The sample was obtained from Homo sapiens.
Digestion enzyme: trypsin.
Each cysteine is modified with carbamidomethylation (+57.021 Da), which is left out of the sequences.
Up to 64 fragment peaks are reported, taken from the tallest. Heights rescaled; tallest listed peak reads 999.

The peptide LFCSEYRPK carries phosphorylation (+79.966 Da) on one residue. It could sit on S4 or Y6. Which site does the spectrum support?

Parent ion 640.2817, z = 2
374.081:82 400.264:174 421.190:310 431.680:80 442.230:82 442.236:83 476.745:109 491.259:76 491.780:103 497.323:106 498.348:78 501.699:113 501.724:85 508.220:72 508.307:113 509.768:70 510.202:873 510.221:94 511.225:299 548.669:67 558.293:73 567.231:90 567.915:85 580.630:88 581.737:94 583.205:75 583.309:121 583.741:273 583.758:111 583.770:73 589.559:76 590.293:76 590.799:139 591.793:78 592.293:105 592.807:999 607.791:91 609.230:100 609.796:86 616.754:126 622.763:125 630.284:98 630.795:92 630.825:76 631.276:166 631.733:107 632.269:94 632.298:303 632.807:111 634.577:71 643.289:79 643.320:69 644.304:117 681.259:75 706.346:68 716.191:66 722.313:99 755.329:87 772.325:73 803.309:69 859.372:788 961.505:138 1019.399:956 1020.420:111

The answer is Y6, corresponding to LFCSEY[+79.9663]RPK. Checked against b4 at 508.220, y4 at 643.289 and y5 at 772.325: Y6 fits, no fit for S4.

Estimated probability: 0.99
Annotation:
  1019.399 y7
  510.202 y7^2+
  859.372 y6
  421.190 b3
  583.741 y8^2+
  400.264 y3
  631.276 precursor-18^2+
  501.699 y7-17^2+
  567.231 b8^2+
  643.289 y4
  772.325 y5
  508.220 b4